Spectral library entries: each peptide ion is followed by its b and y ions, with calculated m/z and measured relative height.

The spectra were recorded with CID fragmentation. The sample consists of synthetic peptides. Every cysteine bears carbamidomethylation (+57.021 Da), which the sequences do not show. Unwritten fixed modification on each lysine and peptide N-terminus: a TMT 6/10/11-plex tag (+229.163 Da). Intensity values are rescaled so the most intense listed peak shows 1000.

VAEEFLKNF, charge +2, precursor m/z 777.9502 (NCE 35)
329.239 | 150 = b1
400.276 | 140 = b2
513.795 | 60 = y6^2
529.318 | 180 = b3
578.316 | 20 = y7^2
613.835 | 340 = y8^2
637.387 | 170 = y3
638.389 | 660 = b7^2
658.361 | 210 = b4
695.411 | 1000 = b8^2
750.471 | 390 = y4
805.429 | 150 = b5
897.540 | 180 = y5
918.513 | 120 = b6
1026.582 | 180 = y6
1155.625 | 90 = y7
1226.662 | 280 = y8
1275.771 | 10 = b7

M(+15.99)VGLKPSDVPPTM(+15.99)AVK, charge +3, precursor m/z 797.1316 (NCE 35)
376.276 | 62 = y1
494.789 | 312 = y7^2
502.322 | 62 = b5^2
651.878 | 1000 = b8^2
701.412 | 438 = b9^2
749.939 | 62 = b10^2
988.570 | 312 = y7
1007.095 | 62 = y15^2
1087.638 | 250 = y8
1401.818 | 125 = b9

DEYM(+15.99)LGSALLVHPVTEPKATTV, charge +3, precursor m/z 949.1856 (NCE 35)
474.240 | 27 = b2
636.374 | 68 = y10^2
637.303 | 81 = b3
704.904 | 162 = y11^2
754.438 | 27 = y12^2
784.339 | 108 = b4
787.908 | 162 = b12^2
810.980 | 27 = y13^2
836.434 | 14 = b13^2
845.529 | 297 = y6
867.522 | 27 = y14^2
885.969 | 41 = b14^2
897.423 | 41 = b5
954.444 | 27 = b6
974.572 | 54 = y7
1001.014 | 95 = b16^2
1031.609 | 14 = y18^2
1041.476 | 27 = b7
1049.540 | 14 = b17^2
1075.620 | 135 = y8
1112.513 | 95 = b8
1174.688 | 81 = y9
1186.658 | 27 = y20^2
1225.597 | 95 = b9
1228.169 | 27 = b18^2
1251.180 | 27 = y21^2
1271.741 | 1000 = y10
1314.211 | 14 = b20^2
1338.681 | 122 = b10
1408.800 | 135 = y11
1437.750 | 270 = b11
1507.868 | 27 = y12
1574.809 | 27 = b12

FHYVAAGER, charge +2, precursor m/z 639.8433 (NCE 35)
301.666 | 50 = y6^2
304.162 | 10 = y2
361.183 | 40 = y3
377.239 | 510 = b1
388.718 | 190 = b4^2
424.237 | 210 = b5^2
432.220 | 100 = y4
451.728 | 160 = y8^2
459.755 | 100 = b6^2
488.266 | 110 = b7^2
503.257 | 240 = y5
514.298 | 500 = b2
552.787 | 110 = b8^2
602.326 | 390 = y6
677.361 | 440 = b3
765.389 | 670 = y7
776.429 | 440 = b4
847.466 | 350 = b5
902.448 | 1000 = y8
918.503 | 260 = b6
975.525 | 90 = b7
1104.568 | 360 = b8

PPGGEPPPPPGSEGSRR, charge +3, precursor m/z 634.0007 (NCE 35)
238.140 | 20 = y4^2
418.252 | 10 = y3
423.215 | 20 = y8^2
424.276 | 20 = b2
471.741 | 60 = y9^2
475.274 | 20 = y4
481.297 | 50 = b3
520.268 | 260 = y10^2
538.319 | 80 = b4
568.794 | 100 = y11^2
604.316 | 40 = y5
617.320 | 880 = y12^2
667.361 | 1000 = b5
710.352 | 10 = y14^2
738.863 | 20 = y15^2
748.370 | 10 = y7
764.414 | 80 = b6
787.390 | 90 = y16^2
845.422 | 80 = y8
861.467 | 20 = b7
863.442 | 140 = b16^2
942.475 | 80 = y9
1039.528 | 70 = y10
1136.581 | 10 = y11

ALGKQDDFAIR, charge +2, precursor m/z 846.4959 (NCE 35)
288.203 | 20 = y2
301.207 | 40 = b1
359.240 | 20 = y3
414.291 | 50 = b2
471.313 | 20 = b3
506.309 | 1000 = y4
536.332 | 80 = b6^2
593.845 | 130 = b7^2
611.343 | 20 = y8^2
621.336 | 700 = y5
639.854 | 50 = y9^2
667.379 | 40 = b8^2
696.396 | 90 = y10^2
702.898 | 220 = b9^2
736.362 | 50 = y6
759.440 | 260 = b10^2
828.571 | 120 = b4
864.421 | 30 = y7
956.629 | 50 = b5
1071.656 | 750 = b6
1186.683 | 990 = b7
1221.679 | 20 = y8
1278.700 | 110 = y9
1333.752 | 30 = b8
1391.784 | 70 = y10
1404.789 | 50 = b9
1517.873 | 210 = b10

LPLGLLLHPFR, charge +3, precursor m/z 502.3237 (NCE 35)
175.119 | 30 = y1
278.653 | 240 = y4^2
322.187 | 20 = y2
335.195 | 100 = y5^2
343.254 | 50 = b1
391.737 | 130 = y6^2
419.240 | 1000 = y3
448.279 | 40 = y7^2
476.790 | 40 = y8^2
543.865 | 380 = b8^2
553.391 | 30 = b3
556.299 | 800 = y4
581.858 | 70 = y10^2
610.413 | 280 = b4
665.926 | 40 = b10^2
669.383 | 350 = y5
723.497 | 590 = b5
782.467 | 100 = y6
836.581 | 290 = b6
949.665 | 240 = b7
952.573 | 10 = y8

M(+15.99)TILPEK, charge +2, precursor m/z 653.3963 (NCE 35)
358.231 | 10 = y4^2
376.276 | 430 = y1
377.206 | 260 = b1
414.773 | 20 = y5^2
478.253 | 130 = b2
505.318 | 30 = y2
591.337 | 310 = b3
602.371 | 1000 = y3
704.421 | 540 = b4
715.455 | 520 = y4
801.474 | 10 = b5
828.539 | 200 = y5
929.587 | 200 = y6
930.517 | 310 = b6

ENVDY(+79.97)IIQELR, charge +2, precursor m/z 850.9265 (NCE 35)
288.203 | 220 = y2
359.213 | 140 = b1
417.246 | 120 = y3
473.256 | 210 = b2
545.304 | 180 = y4
565.268 | 10 = y8^2
572.324 | 160 = b3
658.388 | 120 = y5
671.824 | 10 = y10^2
687.351 | 1000 = b4
771.472 | 130 = y6
930.381 | 180 = b5
1014.502 | 750 = y7
1043.465 | 320 = b6
1129.529 | 260 = y8
1156.549 | 310 = b7
1228.597 | 150 = y9
1284.607 | 230 = b8
1342.640 | 240 = y10
1413.650 | 300 = b9
1526.734 | 130 = b10

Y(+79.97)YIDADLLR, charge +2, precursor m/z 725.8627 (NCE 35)
288.203 | 60 = y2
401.287 | 550 = y3
473.200 | 110 = b1
489.766 | 50 = y8^2
516.314 | 60 = y4
587.351 | 840 = y5
636.263 | 120 = b2
702.378 | 200 = y6
749.347 | 90 = b3
815.462 | 40 = y7
864.374 | 1000 = b4
935.411 | 80 = b5
978.525 | 70 = y8
1050.438 | 680 = b6
1163.522 | 110 = b7
1276.606 | 130 = b8

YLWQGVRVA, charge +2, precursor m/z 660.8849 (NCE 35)
345.224 | 30 = y3
393.234 | 230 = b1
444.293 | 20 = y4
501.314 | 100 = y5
506.318 | 230 = b2
566.827 | 1000 = b7^2
616.361 | 220 = b8^2
629.373 | 100 = y6
692.397 | 150 = b3
815.452 | 310 = y7
820.456 | 220 = b4
877.477 | 170 = b5
928.536 | 310 = y8
976.545 | 130 = b6